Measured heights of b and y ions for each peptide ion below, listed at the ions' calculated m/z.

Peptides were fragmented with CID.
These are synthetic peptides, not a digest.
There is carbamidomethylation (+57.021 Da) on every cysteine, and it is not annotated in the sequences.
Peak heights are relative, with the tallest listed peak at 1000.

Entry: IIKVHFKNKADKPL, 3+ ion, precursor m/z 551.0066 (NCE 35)
-----
(227.175, 45) "b2"
(229.155, 90) "y2"
(296.202, 15) "b5 2+"
(336.208, 30) "y6 2+"
(355.270, 30) "b3"
(357.250, 104) "y3"
(369.737, 30) "b6 2+"
(393.229, 45) "y7 2+"
(433.784, 60) "b7 2+"
(454.339, 75) "b4"
(457.277, 30) "y8 2+"
(472.277, 104) "y4"
(490.806, 30) "b8 2+"
(530.811, 104) "y9 2+"
(543.314, 179) "y5"
(590.372, 104) "b10 2+"
(591.398, 75) "b5"
(599.341, 239) "y10 2+"
(647.885, 134) "b11 2+"
(648.875, 343) "y11 2+"
(671.409, 45) "y6"
(711.933, 269) "b12 2+"
(712.922, 1000) "y12 2+"
(738.466, 30) "b6"
(760.459, 164) "b13 2+"
(769.464, 224) "y13 2+"
(785.452, 45) "y7"
(866.561, 45) "b7"
-----

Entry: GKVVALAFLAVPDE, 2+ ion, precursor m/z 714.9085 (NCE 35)
-----
(263.087, 30) "y2"
(360.140, 610) "y3"
(384.261, 20) "b4"
(455.298, 20) "b5"
(459.209, 90) "y4"
(530.246, 30) "y5"
(568.382, 150) "b6"
(583.868, 40) "b12 2+"
(639.419, 100) "b7"
(641.382, 100) "b13 2+"
(643.330, 90) "y6"
(686.398, 40) "y13 2+"
(786.487, 110) "b8"
(790.398, 70) "y7"
(861.435, 100) "y8"
(899.571, 70) "b9"
(970.608, 160) "b10"
(974.519, 20) "y9"
(1045.556, 20) "y10"
(1069.677, 1000) "b11"
(1281.757, 10) "b13"
-----

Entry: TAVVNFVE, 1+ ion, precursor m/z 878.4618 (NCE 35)
-----
(371.229, 20) "b4"
(485.272, 60) "b5"
(508.240, 90) "y4"
(607.309, 130) "y5"
(632.340, 750) "b6"
(706.377, 70) "y6"
(731.409, 1000) "b7"
(777.414, 20) "y7"
-----

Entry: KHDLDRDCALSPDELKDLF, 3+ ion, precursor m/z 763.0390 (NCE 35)
-----
(266.161, 22) "b2"
(279.170, 22) "y2"
(381.188, 22) "b3"
(440.717, 65) "b7 2+"
(488.753, 87) "y8 2+"
(520.733, 22) "b8 2+"
(522.292, 87) "y4"
(532.269, 43) "y9 2+"
(556.251, 65) "b9 2+"
(609.299, 43) "b5"
(612.793, 435) "b10 2+"
(624.330, 43) "y11 2+"
(635.376, 109) "y5"
(656.309, 478) "b11 2+"
(704.836, 65) "b12 2+"
(826.870, 348) "b14 2+"
(839.909, 130) "y14 2+"
(879.446, 43) "y7"
(880.427, 65) "b7"
(883.412, 739) "b15 2+"
(897.422, 43) "y15 2+"
(947.460, 283) "b16 2+"
(953.964, 239) "y16 2+"
(976.499, 326) "y8"
(1004.973, 109) "b17 2+"
(1011.478, 631) "y17 2+"
(1061.515, 152) "b18 2+"
(1063.531, 196) "y9"
(1080.007, 1000) "y18 2+"
(1176.615, 43) "y10"
(1224.579, 65) "b10"
(1311.611, 22) "b11"
(1407.682, 22) "y12"
(1408.664, 22) "b12"
-----

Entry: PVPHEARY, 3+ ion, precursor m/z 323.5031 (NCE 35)
-----
(169.595, 220) "y2 2+"
(197.128, 110) "b2"
(216.124, 130) "b4 2+"
(269.635, 100) "y4 2+"
(280.645, 40) "b5 2+"
(338.182, 150) "y2"
(386.690, 1000) "y6 2+"
(409.219, 60) "y3"
(431.240, 30) "b4"
(436.225, 80) "y7 2+"
(538.262, 120) "y4"
-----

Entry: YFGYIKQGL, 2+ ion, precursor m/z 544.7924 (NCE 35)
-----
(189.123, 30) "y2"
(279.684, 20) "y5 2+"
(311.139, 310) "b2"
(317.182, 40) "y3"
(368.160, 120) "b3"
(386.705, 10) "b6 2+"
(389.727, 10) "y7 2+"
(445.277, 340) "y4"
(450.734, 40) "b7 2+"
(463.261, 60) "y8 2+"
(479.245, 40) "b8 2+"
(531.224, 140) "b4"
(558.361, 320) "y5"
(644.308, 130) "b5"
(721.424, 90) "y6"
(772.403, 30) "b6"
(778.446, 1000) "y7"
(900.461, 50) "b7"
(925.514, 50) "y8"
(957.483, 30) "b8"
-----

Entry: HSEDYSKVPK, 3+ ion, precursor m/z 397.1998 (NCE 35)
-----
(147.113, 70) "y1"
(225.098, 53) "b2"
(244.166, 123) "y2"
(279.684, 70) "y5 2+"
(343.234, 123) "y3"
(354.141, 53) "b3"
(360.135, 18) "b6 2+"
(361.216, 1000) "y6 2+"
(418.729, 70) "y7 2+"
(424.183, 18) "b7 2+"
(469.168, 667) "b4"
(471.329, 105) "y4"
(473.717, 140) "b8 2+"
(483.251, 35) "y8 2+"
(522.243, 211) "b9 2+"
(526.767, 175) "y9 2+"
(558.361, 123) "y5"
(632.231, 70) "b5"
(719.263, 35) "b6"
(847.358, 35) "b7"
-----

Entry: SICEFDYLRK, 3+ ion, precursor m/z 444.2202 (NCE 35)
-----
(201.123, 220) "b2"
(290.184, 140) "y4 2+"
(361.154, 30) "b3"
(416.298, 20) "y3"
(421.232, 60) "y6 2+"
(485.753, 90) "y7 2+"
(490.197, 10) "b4"
(565.769, 1000) "y8 2+"
(579.361, 30) "y4"
(622.311, 40) "y9 2+"
(752.292, 20) "b6"
(841.457, 10) "y6"
-----

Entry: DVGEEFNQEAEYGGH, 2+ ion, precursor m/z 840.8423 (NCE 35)
-----
(270.120, 200) "y3"
(272.124, 30) "b3"
(401.167, 130) "b4"
(433.183, 600) "y4"
(445.686, 30) "y8 2+"
(502.707, 40) "y9 2+"
(530.209, 200) "b5"
(562.226, 450) "y5"
(576.241, 40) "y10 2+"
(633.263, 730) "y6"
(640.763, 60) "y11 2+"
(677.278, 370) "b6"
(705.284, 150) "y12 2+"
(733.795, 900) "y13 2+"
(762.305, 800) "y7"
(783.329, 310) "y14 2+"
(791.321, 250) "b7"
(890.364, 320) "y8"
(919.379, 290) "b8"
(1004.407, 1000) "y9"
(1048.422, 280) "b9"
(1119.459, 250) "b10"
(1151.475, 890) "y10"
(1248.501, 370) "b11"
(1280.518, 610) "y11"
(1409.560, 40) "y12"
(1411.565, 270) "b12"
(1466.582, 110) "y13"
(1468.586, 60) "b13"
(1525.608, 60) "b14"
-----

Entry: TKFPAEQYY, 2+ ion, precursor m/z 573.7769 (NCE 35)
-----
(182.081, 250) "y1"
(230.150, 420) "b2"
(345.145, 260) "y2"
(377.218, 330) "b3"
(401.708, 30) "b7 2+"
(473.203, 150) "y3"
(474.271, 280) "b4"
(483.240, 560) "b8 2+"
(523.253, 30) "y8 2+"
(545.308, 170) "b5"
(602.246, 60) "y4"
(673.283, 60) "y5"
(674.351, 240) "b6"
(770.336, 500) "y6"
(802.409, 300) "b7"
(917.404, 1000) "y7"
(965.473, 450) "b8"
(1045.499, 10) "y8"
-----

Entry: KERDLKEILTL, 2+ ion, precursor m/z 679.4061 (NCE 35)
-----
(233.150, 30) "y2"
(346.234, 20) "y3"
(385.730, 20) "b6 2+"
(414.246, 30) "b3"
(415.273, 10) "y7 2+"
(450.251, 20) "b7 2+"
(459.318, 20) "y4"
(506.793, 200) "b8 2+"
(529.273, 110) "b4"
(550.837, 30) "y9 2+"
(563.335, 1000) "b9 2+"
(588.360, 20) "y5"
(613.859, 1000) "b10 2+"
(615.359, 80) "y10 2+"
(642.357, 60) "b5"
(716.455, 20) "y6"
(770.452, 90) "b6"
(829.539, 50) "y7"
(899.495, 90) "b7"
(944.566, 20) "y8"
(1012.579, 140) "b8"
(1100.667, 20) "y9"
(1125.663, 70) "b9"
-----

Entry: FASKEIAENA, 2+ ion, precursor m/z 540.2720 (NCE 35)
-----
(204.098, 220) "y2"
(219.113, 140) "b2"
(306.145, 40) "b3"
(333.140, 120) "y3"
(387.703, 10) "y7 2+"
(404.178, 400) "y4"
(431.219, 20) "y8 2+"
(434.240, 50) "b4"
(438.727, 40) "b8 2+"
(466.738, 30) "y9 2+"
(495.748, 1000) "b9 2+"
(517.262, 410) "y5"
(563.282, 70) "b5"
(646.304, 60) "y6"
(676.366, 510) "b6"
(747.404, 270) "b7"
(774.399, 30) "y7"
(861.431, 350) "y8"
(876.446, 640) "b8"
(932.468, 20) "y9"
-----